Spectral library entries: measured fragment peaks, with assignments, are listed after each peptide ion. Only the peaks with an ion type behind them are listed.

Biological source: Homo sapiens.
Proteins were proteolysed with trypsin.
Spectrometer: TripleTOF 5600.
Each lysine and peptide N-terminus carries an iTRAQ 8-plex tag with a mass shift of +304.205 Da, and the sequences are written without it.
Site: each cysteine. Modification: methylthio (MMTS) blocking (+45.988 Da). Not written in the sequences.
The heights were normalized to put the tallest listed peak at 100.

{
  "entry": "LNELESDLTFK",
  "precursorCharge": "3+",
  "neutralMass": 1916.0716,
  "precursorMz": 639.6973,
  "data": [[305.211,13,"whole tag"],[390.294,6,"a1"],[418.302,29,"b1"],[451.319,100,"y1"],[532.342,31,"b2"],[598.386,56,"y2"],[661.380,64,"b3"],[774.454,12,"b4"],[996.555,4,"y6-H2O"],[1105.578,30,"b7"],[1301.670,4,"b9-H2O"]]
}
Chance of being right: 99%